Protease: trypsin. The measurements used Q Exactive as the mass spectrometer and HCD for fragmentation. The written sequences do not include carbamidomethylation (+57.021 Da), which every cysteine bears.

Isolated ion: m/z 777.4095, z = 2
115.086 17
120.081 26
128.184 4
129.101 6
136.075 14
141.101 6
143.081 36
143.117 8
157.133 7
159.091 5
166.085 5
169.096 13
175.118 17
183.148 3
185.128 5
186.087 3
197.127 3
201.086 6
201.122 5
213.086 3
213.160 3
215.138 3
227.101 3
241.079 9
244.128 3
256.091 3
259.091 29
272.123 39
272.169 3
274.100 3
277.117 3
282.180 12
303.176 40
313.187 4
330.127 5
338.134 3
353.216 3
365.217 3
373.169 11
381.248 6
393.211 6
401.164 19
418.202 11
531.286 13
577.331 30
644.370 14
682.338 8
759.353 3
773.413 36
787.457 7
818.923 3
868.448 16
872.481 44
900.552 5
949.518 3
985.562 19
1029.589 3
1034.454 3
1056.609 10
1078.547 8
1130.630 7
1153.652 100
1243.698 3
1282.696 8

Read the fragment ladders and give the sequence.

Precursor m/z 777.4095 at 2+ works out to 1552.804 Da neutral mass.

Starting from water plus a proton (19.018), the y series reads from the C-terminus:
y1 175.118: +156.100 = R
y2 303.176: +128.058 = Q
y3 418.202: +115.026 = D
y4 531.286: +113.084 = L/I
y5 644.370: +113.084 = L/I
y6 773.413: +129.043 = E
y7 872.481: +99.068 = V
y8 985.562: +113.081 = L/I
y9 1056.609: +71.047 = A
y10 1153.652: +97.043 = P
y11 1282.696: +129.044 = E
Step from the final y ion to the whole peptide (MH+): 271.12 = a gap consistent with D + R

Beginning at a proton (1.007), read the b ions from the N-terminus:
b2 143.081: +142.074 = a mass that would fit A + A
b3 272.123: +129.042 = E
b4 401.164: +129.041 = E
b ion 682.338: +281.174 = an unread stretch

Partial sequence: [gap 142.074]EEPALVELLDQR. I and L are not distinguished.

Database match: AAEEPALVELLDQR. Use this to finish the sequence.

AA accounts for the 142.074 gap (calc. 142.074).
Total: 1552.810 Da calculated, 1552.804 Da from the precursor.

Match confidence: high
Annotation: 115.086 (a2) | 141.101 (int. PA-CO) | 143.081 (b2) | 157.133 (int. AL-CO) | 169.096 (int. PA) | 175.118 (y1) | 185.128 (int. AL) | 201.086 (int. AE) | 213.160 (int. LV) | 227.101 (int. EP) | 241.079 (int. EE-H2O) | 244.128 (a3) | 259.091 (int. EE) | 272.123 (b3) | 282.180 (int. PAL) | 303.176 (y2) | 330.127 (int. AEE) | 373.169 (a4) | 381.248 (int. PALV) | 401.164 (b4) | 418.202 (y3) | 531.286 (y4) | 577.331 (y10++) | 644.370 (y5) | 682.338 (b7) | 773.413 (y6) | 872.481 (y7) | 985.562 (y8) | 1056.609 (y9) | 1153.652 (y10) | 1282.696 (y11)